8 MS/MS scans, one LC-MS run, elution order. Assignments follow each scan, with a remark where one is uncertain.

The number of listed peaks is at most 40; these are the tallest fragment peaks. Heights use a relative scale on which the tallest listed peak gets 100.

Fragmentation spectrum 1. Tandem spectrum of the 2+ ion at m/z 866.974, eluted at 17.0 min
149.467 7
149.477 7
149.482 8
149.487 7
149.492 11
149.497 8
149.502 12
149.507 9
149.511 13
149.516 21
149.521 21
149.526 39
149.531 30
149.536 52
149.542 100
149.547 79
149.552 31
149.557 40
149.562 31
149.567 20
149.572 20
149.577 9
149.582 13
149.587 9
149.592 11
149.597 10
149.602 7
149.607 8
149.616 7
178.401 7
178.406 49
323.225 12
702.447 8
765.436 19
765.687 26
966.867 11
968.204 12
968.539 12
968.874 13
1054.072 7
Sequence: unassigned

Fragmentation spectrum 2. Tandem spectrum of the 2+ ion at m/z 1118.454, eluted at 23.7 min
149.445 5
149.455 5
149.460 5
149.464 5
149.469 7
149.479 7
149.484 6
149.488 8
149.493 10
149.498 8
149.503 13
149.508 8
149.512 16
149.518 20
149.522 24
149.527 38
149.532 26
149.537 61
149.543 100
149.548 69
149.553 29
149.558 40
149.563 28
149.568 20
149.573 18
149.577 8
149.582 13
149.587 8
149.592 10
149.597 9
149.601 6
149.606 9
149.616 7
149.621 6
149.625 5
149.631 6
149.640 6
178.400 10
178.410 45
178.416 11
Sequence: unidentified

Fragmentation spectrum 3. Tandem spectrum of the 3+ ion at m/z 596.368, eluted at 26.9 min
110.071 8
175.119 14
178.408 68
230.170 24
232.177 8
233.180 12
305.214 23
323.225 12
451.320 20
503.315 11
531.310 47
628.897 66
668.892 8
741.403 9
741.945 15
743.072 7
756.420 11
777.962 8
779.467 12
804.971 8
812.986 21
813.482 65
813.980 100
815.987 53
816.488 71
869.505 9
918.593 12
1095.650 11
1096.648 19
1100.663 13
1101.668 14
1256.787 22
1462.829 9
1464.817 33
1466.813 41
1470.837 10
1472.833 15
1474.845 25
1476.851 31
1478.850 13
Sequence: no confident match

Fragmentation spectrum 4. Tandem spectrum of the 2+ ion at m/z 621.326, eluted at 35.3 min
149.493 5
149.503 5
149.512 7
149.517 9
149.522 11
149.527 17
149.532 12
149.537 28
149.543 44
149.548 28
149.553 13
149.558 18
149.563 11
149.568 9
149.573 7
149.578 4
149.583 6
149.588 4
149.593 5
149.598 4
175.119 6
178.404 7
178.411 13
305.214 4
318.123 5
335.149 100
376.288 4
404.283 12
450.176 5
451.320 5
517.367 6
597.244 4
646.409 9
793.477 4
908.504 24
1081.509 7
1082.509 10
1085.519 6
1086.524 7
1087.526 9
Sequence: unassigned

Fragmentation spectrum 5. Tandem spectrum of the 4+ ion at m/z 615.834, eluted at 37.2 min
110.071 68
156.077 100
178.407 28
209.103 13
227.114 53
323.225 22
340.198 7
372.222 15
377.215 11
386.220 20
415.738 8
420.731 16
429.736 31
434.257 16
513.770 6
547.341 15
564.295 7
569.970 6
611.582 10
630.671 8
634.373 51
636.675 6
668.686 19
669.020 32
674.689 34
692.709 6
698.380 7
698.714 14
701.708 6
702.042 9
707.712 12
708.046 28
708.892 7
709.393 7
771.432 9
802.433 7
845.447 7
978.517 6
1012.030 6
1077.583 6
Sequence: no peptide assigned

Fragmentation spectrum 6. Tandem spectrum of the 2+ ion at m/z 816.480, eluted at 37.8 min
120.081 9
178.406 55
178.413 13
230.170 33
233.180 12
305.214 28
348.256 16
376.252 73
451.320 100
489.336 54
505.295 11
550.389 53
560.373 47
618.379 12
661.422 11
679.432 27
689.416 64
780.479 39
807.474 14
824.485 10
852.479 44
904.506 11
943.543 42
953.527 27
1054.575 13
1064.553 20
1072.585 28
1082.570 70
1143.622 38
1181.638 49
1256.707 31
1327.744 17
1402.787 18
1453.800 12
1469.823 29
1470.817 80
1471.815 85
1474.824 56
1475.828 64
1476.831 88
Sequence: [+304.2071]-ALAEYLDTK[+304.2071]
Estimated confidence: probable, 90%
PTMs: a TMTpro tag on the N-terminus and a TMTpro tag on K9
Bond coverage: 6 of 8
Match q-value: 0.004
Protein match: Dynein axonemal heavy chain 9 (DNAH9, Q9NYC9)
Protein's organism: Homo sapiens
Identified fragments:
m/z 305.21: tag ion
m/z 348.26: a1+
m/z 376.25: b1+
m/z 451.32: y1+
m/z 489.34: b2+
m/z 560.37: b3+
m/z 661.42: a4+
m/z 689.42: b4+
m/z 780.48: y4+
m/z 807.47: p-H2O++
m/z 824.49: a5+
m/z 852.48: b5+
m/z 943.54: y5+
m/z 1054.58: y6-H2O+
m/z 1072.59: y6+
m/z 1143.62: y7+
m/z 1181.64: b8+
m/z 1256.71: y8+

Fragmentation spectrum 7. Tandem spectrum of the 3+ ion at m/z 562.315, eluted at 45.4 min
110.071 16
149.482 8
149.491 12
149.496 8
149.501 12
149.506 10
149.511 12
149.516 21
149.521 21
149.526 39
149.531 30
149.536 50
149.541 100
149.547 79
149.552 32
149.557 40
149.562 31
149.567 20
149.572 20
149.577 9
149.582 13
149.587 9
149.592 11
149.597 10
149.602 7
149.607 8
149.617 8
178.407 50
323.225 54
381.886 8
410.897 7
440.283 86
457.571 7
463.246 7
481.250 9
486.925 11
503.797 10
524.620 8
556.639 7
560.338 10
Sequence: unassigned

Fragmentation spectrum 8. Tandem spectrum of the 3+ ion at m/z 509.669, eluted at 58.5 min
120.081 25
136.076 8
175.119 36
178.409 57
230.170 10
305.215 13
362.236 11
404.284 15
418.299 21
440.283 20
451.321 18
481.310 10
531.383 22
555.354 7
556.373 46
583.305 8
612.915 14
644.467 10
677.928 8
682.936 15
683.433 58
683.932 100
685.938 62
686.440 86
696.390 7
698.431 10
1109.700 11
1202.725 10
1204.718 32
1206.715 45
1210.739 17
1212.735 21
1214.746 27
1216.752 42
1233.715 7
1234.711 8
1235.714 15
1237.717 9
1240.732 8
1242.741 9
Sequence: [+304.2071]-ILIFEK[+304.2071]R
Estimated confidence: outside chance, 30%
Competing matches: [+304.2071]-LLK[+304.2071]EIFR [outside chance, 15%]
More than one peptide fits the precursor and some of the fragments.
Identified fragments for the first candidate:
m/z 120.08: immonium F
m/z 175.12: y1+
m/z 305.22: tag ion
m/z 418.30: b1+
m/z 531.38: b2+
m/z 555.35: y6++
m/z 644.47: b3+
m/z 1109.70: y6+

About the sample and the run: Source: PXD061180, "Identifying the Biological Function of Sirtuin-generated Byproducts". Taxonomy: Homo sapiens. Sample conditions: strain: HCT116; material: cell lysate; extract: soluble fraction after 48-58 °C heat gradient; multiplexed treatments: water control, O-acetyl-ADP-ribose, ADP-ribose, nicotinamide, NAD, AMP (1 mM each). The digestion used trypsin. These are HCD spectra acquired on Orbitrap Fusion Lumos.